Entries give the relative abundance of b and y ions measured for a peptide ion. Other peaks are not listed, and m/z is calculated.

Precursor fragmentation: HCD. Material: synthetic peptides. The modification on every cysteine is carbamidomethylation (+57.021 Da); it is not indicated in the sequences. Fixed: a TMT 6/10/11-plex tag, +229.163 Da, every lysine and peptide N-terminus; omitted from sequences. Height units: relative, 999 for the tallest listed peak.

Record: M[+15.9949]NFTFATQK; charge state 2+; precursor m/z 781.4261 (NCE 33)
376.276	999	y1
377.206	350	b1
491.249	140	b2
504.334	529	y2
605.382	639	y3
638.317	200	b3
676.419	649	y4
739.365	180	b4
823.488	639	y5
886.433	110	b5
924.535	509	y6
957.470	100	b6
1058.518	60	b7
1071.604	190	y7
1185.646	350	y8

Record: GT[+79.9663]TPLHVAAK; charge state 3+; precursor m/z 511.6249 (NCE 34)
376.276	180	y1
377.742	210	y5++
447.313	320	y2
458.728	460	b6++
468.206	50	b2
482.811	40	y7++
508.262	90	b7++
518.350	999	y3
533.335	30	y8++
543.781	40	b8++
569.253	50	b3
617.418	470	y4
754.477	50	y5
779.390	200	b5

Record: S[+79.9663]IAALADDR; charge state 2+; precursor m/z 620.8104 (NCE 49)
175.119	999	y1
290.146	889	y2
397.169	80	b1
405.173	40	y3
476.210	30	y4
510.253	20	b2
581.290	70	b3
589.294	30	y5
652.327	40	b4
660.331	20	y6
731.368	20	y7
765.411	10	b5